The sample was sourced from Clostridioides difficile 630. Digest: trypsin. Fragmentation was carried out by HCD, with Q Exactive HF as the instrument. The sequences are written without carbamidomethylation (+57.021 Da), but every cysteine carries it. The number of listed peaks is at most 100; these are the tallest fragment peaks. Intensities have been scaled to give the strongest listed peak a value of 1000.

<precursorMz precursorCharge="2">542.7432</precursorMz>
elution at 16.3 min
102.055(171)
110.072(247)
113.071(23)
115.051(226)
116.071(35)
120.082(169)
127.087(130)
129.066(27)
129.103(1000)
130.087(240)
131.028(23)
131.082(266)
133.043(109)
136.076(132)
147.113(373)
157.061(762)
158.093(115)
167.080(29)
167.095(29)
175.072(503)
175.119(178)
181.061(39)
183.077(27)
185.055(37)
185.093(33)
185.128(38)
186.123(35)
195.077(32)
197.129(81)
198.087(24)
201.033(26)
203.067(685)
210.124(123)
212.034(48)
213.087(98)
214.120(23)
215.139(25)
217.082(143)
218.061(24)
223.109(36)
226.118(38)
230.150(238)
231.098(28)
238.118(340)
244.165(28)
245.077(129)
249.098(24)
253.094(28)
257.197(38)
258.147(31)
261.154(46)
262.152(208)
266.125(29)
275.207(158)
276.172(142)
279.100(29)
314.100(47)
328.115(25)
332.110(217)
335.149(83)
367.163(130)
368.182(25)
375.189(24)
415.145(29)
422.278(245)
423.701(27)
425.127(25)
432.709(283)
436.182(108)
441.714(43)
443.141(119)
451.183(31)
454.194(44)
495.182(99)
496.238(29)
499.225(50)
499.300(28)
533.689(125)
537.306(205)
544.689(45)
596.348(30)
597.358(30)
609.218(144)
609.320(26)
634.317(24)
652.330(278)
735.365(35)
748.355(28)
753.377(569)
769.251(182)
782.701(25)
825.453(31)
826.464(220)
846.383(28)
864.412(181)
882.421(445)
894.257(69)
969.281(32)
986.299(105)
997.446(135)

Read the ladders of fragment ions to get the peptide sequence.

The precursor is at m/z 542.7432, its charge is 2+, and its neutral mass is 1083.472 Da.

The y-ion series, read from the C-terminus, with a start of 19.018 (water plus a proton):
y1 147.113: +128.095 = K
y2 275.207: +128.094 = K
y3 422.278: +147.071 = F
y4 537.306: +115.028 = D
y5 652.330: +115.024 = D
y6 753.377: +101.047 = T
y7 882.421: +129.044 = E
y8 997.446: +115.025 = D
Step from the final y ion to the whole peptide (MH+): 87.03 = S

b series, read from the N-terminus, starting from a proton (1.007):
b2 203.067: +202.060 = a gap that may be A + M, or D + S (this step gives no order)
b3 332.110: +129.043 = E

Assigned peptide SDETDDFKK, theoretical mass 1083.472 Da.

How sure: 99%
Identified fragments:
102.06 → E immonium
120.08 → F immonium
129.10 → y1-H2O
130.09 → y1-NH3
147.11 → y1
175.07 → a2
185.06 → b2-H2O
203.07 → b2
257.20 → y2-H2O
275.21 → y2
314.10 → b3-H2O
332.11 → b3
368.18 → y6-H2O++
415.15 → b4-H2O
422.28 → y3
432.71 → y7-H2O++
441.71 → y7++
499.23 → y8++
537.31 → y4
634.32 → y5-H2O
652.33 → y5
735.37 → y6-H2O
753.38 → y6
864.41 → y7-H2O
882.42 → y7
997.45 → y8